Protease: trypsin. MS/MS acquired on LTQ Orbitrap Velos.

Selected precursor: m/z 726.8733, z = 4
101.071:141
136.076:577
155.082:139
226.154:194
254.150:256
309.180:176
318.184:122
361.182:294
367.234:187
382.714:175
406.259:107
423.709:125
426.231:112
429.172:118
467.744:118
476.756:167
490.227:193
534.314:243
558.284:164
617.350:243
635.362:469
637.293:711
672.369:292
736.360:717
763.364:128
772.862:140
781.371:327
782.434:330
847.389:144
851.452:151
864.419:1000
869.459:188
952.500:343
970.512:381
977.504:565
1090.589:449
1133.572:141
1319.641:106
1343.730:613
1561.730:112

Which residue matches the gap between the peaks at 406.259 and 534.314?
The gap is 128.055, which matches glutamine (Q), residue mass 128.059.

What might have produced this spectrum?
1) [+304.2054]-TQTFSTYADNQPGVLIQVFEGER (confidence 0.99)

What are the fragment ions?
101.07 → imm Q
136.08 → imm Y
155.08 → internal PG
254.15 → internal PGV
361.18 → y3
367.23 → internal PGVL
406.26 → b1
423.71 → y7-H2O++
429.17 → internal ADNQ
490.23 → y4
534.31 → b2
617.35 → b3-H2O
635.36 → b3
637.29 → y5
672.37 → y12++
736.36 → y6
782.43 → b4
847.39 → y7-NH3
851.45 → b5-H2O
864.42 → y7
869.46 → b5
952.50 → b6-H2O
970.51 → b6
977.50 → y8
1090.59 → y9
1133.57 → b7
1319.64 → b9
1343.73 → y12
1561.73 → b11

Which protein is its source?
Protein heat shock protein Hsp70 (HSP70A, B7FQ84), residues 427 to 449.

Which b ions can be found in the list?
b1, b2, b3, b4, b5, b6, b7, b9 and b11.

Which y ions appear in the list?
y3, y4, y5, y6, y7, y8, y9 and y12.